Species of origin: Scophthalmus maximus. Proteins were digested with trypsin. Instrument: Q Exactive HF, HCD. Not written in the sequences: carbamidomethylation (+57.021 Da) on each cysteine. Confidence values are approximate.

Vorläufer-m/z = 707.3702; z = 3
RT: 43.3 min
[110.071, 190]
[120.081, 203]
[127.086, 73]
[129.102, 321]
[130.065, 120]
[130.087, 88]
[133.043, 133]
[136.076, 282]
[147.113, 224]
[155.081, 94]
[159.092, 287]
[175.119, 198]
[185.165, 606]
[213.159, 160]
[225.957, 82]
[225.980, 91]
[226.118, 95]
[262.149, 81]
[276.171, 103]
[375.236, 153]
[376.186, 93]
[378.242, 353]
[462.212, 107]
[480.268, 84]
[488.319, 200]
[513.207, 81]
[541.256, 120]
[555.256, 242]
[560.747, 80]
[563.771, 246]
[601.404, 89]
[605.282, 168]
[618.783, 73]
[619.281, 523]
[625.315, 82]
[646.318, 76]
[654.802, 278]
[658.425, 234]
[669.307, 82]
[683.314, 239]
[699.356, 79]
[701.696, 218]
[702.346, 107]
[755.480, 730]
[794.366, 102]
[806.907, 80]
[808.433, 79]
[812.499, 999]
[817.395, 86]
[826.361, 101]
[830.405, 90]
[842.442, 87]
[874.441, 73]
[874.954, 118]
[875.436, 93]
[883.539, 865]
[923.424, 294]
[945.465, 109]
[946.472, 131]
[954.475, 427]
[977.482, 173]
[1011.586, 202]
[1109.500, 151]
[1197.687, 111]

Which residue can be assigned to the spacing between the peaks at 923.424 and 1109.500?
The difference is 186.076, which corresponds to tryptophan (W), residue mass 186.079.

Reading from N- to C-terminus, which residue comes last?
Residue: arginine (R).

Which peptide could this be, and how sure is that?
VICHFHEWQAGPGLILSR - high

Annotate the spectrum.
[(175.119, "y1+"), (262.149, "y2+"), (375.236, "y3+"), (488.319, "y4+"), (601.404, "y5+"), (658.425, "y6+"), (755.480, "y7+"), (378.242, "y7++"), (812.499, "y8+"), (883.539, "y9+"), (1011.586, "y10+"), (1197.687, "y11+"), (874.441, "y15++"), (954.475, "y16++"), (213.159, "b2+"), (794.366, "b6+"), (923.424, "b7+"), (462.212, "b7++"), (1109.500, "b8+"), (555.256, "b8++"), (619.281, "b9++"), (654.802, "b10++"), (683.314, "b11++"), (945.465, "y16-H2O++"), (185.165, "a2+"), (701.696, "p-NH3+++"), (127.086, "internal-GP-CO"), (155.081, "internal-GP"), (226.118, "internal-AGP"), (110.071, "imm H"), (120.081, "imm F"), (133.043, "imm C(cam)"), (159.092, "imm W")]

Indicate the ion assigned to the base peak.
m/z 812.499, ion y8+, the last 8 residues (GPGLILSR), charge 1+.

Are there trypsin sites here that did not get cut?
No missed cleavages.

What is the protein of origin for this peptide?
Glycogen [starch] synthase (SMAX5B_007693, A0A2U9B260), residues 177 to 194; number of other genes with the same peptide: 3.

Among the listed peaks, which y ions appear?
y1, y2, y3, y4, y5, y6, y7, y8, y9, y10, y11, y15 and y16.